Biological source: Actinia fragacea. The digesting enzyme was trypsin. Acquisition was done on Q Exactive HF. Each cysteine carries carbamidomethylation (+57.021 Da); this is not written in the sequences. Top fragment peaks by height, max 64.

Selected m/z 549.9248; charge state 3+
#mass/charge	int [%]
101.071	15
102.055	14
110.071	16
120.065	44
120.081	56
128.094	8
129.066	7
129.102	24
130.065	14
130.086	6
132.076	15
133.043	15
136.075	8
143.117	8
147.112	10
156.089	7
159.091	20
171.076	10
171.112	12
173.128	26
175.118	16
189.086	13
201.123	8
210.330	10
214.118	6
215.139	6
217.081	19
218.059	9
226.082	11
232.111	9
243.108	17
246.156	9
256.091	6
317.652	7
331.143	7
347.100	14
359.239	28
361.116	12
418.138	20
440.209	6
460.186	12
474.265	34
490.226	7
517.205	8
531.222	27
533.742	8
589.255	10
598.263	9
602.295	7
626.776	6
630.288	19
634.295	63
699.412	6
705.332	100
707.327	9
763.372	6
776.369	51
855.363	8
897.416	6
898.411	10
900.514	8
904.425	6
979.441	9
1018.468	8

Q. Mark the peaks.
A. 175.118 (y1) | 246.156 (y2) | 359.239 (y3) | 474.265 (y4) | 634.295 (y5) | 317.652 (y5^2) | 705.332 (y6) | 776.369 (y7) | 904.425 (y8) | 1018.468 (y9) | 171.112 (b2) | 331.143 (b3) | 460.186 (b4) | 531.222 (b5) | 630.288 (b6) | 855.363 (b8-NH3) | 143.117 (a2) | 602.295 (a6) | 214.118 (int(VN)) | 218.059 (int(GC)) | 243.108 (int(NQ)) | 347.100 (int(GCE)) | 361.116 (int(CEA)) | 418.138 (int(GCEA)) | 101.071 (imm. Q) | 102.055 (imm. E) | 133.043 (imm. C(cam))

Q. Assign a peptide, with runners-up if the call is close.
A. IGCEAVNQAACDLAR
Certainty: 0.99

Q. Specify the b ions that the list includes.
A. b2, b3, b4, b5 and b6.